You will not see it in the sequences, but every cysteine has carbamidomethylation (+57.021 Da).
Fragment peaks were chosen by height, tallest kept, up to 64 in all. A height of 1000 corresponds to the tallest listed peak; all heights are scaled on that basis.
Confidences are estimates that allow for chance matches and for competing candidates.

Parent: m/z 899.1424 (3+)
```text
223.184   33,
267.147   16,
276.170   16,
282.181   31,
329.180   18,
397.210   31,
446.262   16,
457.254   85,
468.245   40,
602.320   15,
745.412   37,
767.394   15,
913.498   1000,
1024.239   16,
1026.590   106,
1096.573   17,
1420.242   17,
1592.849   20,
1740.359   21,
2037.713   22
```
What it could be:
1) FFKPNYIANLTSSWIPALDAVEAK (low)
Peak assignments: 446.262: y4, 745.412: y7, 913.498: y9, 457.254: y9^2+, 1026.590: y10, 329.180: y3-H2O, 267.147: a2, 276.170: int. FK, 282.181: int. IPA, 397.210: int. PALD, 468.245: int. PALDA

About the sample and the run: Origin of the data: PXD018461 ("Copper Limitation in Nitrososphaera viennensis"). The sample was obtained from Nitrososphaera viennensis EN76. Sample conditions: strain: EN76; material: cells; treatment: copper limitation (TETA chelator); time: 13 days; extract: TRIzol protein extract. Digestion enzyme: trypsin. The instrument was Q Exactive Plus. Fragment peaks have been charge-reduced to 1+ wherever their charge could be determined.